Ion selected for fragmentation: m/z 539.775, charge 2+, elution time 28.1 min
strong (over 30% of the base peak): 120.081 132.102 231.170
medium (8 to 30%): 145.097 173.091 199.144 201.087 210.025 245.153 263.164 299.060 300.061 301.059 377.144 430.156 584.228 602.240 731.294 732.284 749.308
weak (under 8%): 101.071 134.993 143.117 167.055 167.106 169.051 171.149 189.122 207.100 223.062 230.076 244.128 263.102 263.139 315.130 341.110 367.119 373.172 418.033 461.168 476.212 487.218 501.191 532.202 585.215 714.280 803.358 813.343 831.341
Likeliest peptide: TAAENDFVVL [99%]
Modifications: none
Elemental formula: C48H75N11O17
Bonds covered: 8 of 9
Observed mass: 1077.535 Da
Peptide ends: one end was not made by the enzyme
Order not fixed by the main ion series: T1-A2
Explained peaks:
  120.081 immonium F
  132.102 y1
  145.097 a2
  171.149 int. VV-28
  173.091 b2
  199.144 int. VV
  201.087 int. AE
  230.076 int. ND
  231.170 y2
  244.128 b3
  263.102 int. DF
  315.130 int. AEN
  373.172 b4
  377.144 int. NDF
  430.156 int. AEND
  476.212 int. NDFV
  487.218 b5
  584.228 b6-18
  585.215 b6-17
  602.240 b6
  731.294 b7-18
  732.284 b7-17
  749.308 b7

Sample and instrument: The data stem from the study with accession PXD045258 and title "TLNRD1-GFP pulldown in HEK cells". Derived from Homo sapiens. Sample conditions: strain: HEK293T; material: cell lysate; genotype: transient expression of GFP; treatment: GFP bait (control); medium: DMEM with 10% fetal bovine serum; extract: GFP-Trap pulldown. Peptides were produced with trypsin as the protease. Setup: Orbitrap Fusion Lumos, HCD.